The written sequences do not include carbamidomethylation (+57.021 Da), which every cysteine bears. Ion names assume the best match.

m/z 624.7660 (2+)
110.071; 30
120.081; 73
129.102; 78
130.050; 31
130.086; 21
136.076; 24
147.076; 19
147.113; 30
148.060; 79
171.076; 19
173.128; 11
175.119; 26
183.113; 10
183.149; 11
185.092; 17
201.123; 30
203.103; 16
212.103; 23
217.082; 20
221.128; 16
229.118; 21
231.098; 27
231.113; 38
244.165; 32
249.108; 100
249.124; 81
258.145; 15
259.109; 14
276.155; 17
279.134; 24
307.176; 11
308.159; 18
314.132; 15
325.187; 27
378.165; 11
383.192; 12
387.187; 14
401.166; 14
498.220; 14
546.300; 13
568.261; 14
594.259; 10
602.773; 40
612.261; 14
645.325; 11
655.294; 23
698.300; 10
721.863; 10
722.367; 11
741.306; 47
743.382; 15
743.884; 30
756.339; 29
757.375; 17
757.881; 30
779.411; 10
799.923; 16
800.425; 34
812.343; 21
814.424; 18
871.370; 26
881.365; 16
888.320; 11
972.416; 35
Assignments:
147.113 → y1
276.155 → y2
568.261 → y4
655.294 → y5
756.339 → y6
871.370 → y7
972.416 → y8
378.165 → b3
129.102 → y1-H2O
130.086 → y1-NH3
258.145 → y2-H2O
387.187 → y3-H2O
259.109 → b2-H2O
249.124 → a2
120.081 → imm. F
136.076 → imm. Y
Candidate sequences:
  EFTDTSYEEK, confident
Calculated monoisotopic mass: 1247.5194 Da; Mass error: -1.5 ppm; Bonds covered: 7 of 9; From protein: Glutathione S-transferase (GSTM3, Q2KIV8); Species: Bos taurus; Neutral mass: 1247.517 Da; Peptide ends: one end was not made by the enzyme; Order not shown by the fragments: E1-F2, Y7-E8

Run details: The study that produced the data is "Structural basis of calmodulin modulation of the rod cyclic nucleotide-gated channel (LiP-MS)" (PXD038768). The biological source of the sample is Bos taurus. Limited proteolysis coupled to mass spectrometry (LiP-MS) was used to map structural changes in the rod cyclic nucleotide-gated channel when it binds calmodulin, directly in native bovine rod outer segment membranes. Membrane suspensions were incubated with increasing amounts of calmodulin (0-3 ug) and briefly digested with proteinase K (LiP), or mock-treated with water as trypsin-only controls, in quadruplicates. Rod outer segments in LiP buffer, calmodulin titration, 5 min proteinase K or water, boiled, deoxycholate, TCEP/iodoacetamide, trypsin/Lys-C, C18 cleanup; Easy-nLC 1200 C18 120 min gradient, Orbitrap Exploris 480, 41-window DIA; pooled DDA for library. Recorded for this sample: material: rod outer segment membranes. The sample was digested using trypsin. Mass spectrometer: Orbitrap Exploris 480. Fragmentation method: HCD.